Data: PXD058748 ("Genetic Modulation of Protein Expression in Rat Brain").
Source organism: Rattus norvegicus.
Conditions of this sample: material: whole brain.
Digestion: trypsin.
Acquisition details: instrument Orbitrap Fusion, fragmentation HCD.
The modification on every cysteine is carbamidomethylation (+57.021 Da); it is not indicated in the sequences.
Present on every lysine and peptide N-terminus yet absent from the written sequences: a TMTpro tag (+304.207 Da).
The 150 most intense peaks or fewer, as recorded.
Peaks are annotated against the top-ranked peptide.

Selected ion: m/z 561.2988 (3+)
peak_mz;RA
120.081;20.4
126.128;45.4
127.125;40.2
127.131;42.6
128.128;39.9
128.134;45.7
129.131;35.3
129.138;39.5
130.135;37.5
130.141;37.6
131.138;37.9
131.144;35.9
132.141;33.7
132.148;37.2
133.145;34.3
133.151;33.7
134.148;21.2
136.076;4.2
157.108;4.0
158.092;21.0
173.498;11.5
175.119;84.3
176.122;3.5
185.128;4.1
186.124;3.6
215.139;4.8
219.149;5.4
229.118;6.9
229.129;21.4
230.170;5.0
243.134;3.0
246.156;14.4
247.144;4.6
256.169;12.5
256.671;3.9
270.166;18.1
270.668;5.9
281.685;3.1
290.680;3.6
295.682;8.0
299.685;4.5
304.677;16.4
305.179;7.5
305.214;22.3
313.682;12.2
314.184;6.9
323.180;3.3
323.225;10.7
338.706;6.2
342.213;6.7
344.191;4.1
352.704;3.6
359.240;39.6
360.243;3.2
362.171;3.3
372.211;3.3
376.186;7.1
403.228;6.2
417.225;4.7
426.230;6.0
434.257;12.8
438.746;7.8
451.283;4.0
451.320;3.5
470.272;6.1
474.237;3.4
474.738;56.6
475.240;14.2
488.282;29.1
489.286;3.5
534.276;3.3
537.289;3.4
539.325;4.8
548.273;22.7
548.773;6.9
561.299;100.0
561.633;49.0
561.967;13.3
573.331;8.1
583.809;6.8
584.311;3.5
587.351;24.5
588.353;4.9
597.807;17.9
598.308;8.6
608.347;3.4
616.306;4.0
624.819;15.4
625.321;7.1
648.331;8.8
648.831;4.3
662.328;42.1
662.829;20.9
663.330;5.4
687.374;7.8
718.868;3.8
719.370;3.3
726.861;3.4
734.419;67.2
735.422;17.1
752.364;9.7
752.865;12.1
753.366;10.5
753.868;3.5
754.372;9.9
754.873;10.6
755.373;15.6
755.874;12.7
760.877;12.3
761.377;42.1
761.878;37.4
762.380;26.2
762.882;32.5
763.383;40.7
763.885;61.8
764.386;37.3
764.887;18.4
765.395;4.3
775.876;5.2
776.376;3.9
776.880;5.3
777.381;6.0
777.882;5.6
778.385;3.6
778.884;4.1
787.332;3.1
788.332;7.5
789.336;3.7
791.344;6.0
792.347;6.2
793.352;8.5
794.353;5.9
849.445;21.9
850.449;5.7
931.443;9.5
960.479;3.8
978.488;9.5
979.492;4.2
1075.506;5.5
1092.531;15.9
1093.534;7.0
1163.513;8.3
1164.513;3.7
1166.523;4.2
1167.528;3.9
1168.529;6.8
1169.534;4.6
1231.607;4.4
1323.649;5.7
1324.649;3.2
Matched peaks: 120.081: Imm-F; 126.128: reporter; 127.125: reporter; 127.131: reporter; 128.128: reporter; 128.134: reporter; 129.131: reporter; 129.138: reporter; 130.135: reporter; 130.141: reporter; 131.138: reporter; 131.144: reporter; 132.141: reporter; 132.148: reporter; 133.145: reporter; 133.151: reporter; 134.148: reporter; 157.108: y1-H2O; 158.092: y1-NH3; 175.119: y1; 176.122: y1 M+1; 185.128: int IA; 215.139: int EI-CO; 219.149: int FV-CO; 229.118: int VE; 229.129: y2-NH3; 243.134: int EI; 246.156: y2; 247.144: int FV; 295.682: b2²⁺; 305.214: tag ion; 342.213: y3-NH3; 344.191: b3-NH3²⁺; 352.704: b3²⁺; 359.240: y3; 360.243: y3 M+1; 362.171: int DFV; 376.186: int FVE; 417.225: b4²⁺; 434.257: b1; 470.272: y4-H2O; 474.738: b5²⁺; 475.240: b5²⁺ M+1; 488.282: y4; 489.286: y4 M+1; 548.273: b6²⁺; 548.773: b6²⁺ M+1; 561.299: parent³⁺; 561.633: parent³⁺ M+1; 561.967: parent³⁺ M+2; 573.331: b2-NH3; 587.351: y5; 588.353: y5 M+1; 597.807: b7²⁺; 598.308: b7²⁺ M+1; 616.306: y10-NH3²⁺; 624.819: y10²⁺; 625.321: y10²⁺ M+1; 662.328: b8²⁺; 662.829: b8²⁺ M+1; 663.330: b8²⁺ M+2; 687.374: b3-NH3; 718.868: b9²⁺; 719.370: b9²⁺ M+1; 734.419: y6; 735.422: y6 M+1; 849.445: y7; 850.449: y7 M+1; 931.443: b5-NH3; 960.479: y8-H2O; 978.488: y8; 979.492: y8 M+1; 1075.506: y9-NH3; 1092.531: y9; 1093.534: y9 M+1; 1231.607: y10-NH3; 1323.649: b8; 1324.649: b8 M+1
Match: ERNEDFVEIAR (confidence 0.99)
Modifications: only the fixed ones; Formula: C66[13C]7H117N19[15N]2O24; Calculated monoisotopic mass: 1680.8756 Da; Mass error: -0.6 ppm; Share of listed intensity explained: 69%; Bond coverage: 10 of 10; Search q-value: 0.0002; From protein: Synaptojanin-1 (Synj1, Q62910); Residues: 699-709; Residues the ladder does not order: none